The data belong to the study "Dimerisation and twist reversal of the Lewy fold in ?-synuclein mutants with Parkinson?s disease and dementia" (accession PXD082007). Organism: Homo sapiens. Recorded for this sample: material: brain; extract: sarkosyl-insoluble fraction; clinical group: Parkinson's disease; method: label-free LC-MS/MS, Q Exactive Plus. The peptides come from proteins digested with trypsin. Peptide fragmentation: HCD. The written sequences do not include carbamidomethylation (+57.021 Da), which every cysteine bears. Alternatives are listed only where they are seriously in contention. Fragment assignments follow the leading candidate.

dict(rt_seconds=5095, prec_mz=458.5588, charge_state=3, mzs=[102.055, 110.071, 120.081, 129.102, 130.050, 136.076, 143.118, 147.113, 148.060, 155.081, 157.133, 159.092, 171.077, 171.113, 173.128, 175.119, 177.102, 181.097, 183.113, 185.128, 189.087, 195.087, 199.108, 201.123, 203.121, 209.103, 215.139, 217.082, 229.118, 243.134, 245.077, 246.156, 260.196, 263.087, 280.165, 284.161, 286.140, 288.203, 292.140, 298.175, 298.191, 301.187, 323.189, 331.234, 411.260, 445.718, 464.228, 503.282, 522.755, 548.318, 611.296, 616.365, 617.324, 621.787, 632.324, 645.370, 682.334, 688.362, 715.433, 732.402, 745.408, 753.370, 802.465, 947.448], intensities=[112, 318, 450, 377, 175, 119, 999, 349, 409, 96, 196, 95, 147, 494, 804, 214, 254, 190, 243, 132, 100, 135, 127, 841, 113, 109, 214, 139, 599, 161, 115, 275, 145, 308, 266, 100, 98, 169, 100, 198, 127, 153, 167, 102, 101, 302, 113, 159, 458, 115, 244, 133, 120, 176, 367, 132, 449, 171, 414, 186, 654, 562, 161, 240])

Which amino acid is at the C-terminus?
Arginine, i.e. R.

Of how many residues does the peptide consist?
Number of residues: 13.

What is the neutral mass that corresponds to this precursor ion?
Mass (neutral) 1372.655 Da, computed as (m/z − 1.00728) × 3.

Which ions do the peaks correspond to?
imm(H) at 110.071, imm(F) at 120.081, y1 at 175.119, a2 at 201.123, b2 at 229.118, int(PGH) at 292.140, y8^2 at 445.718, y4 at 464.228, y10^2 at 522.755, y5 at 611.296, y12-H2O^2 at 621.787, y6 at 682.334, y7 at 753.370, y9 at 947.448

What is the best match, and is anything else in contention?
1. LDTPGHAAFSAMR: confident

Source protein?
Translation initiation factor IF-2, mitochondrial (MTIF2, P46199), residues 233 to 245.

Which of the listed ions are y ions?
y1, y4, y5, y6, y7, y8, y9 and y10.

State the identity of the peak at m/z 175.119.
Ion y1 is the peak at m/z 175.119: the last residue (R), charge 1+.

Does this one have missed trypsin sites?
None present.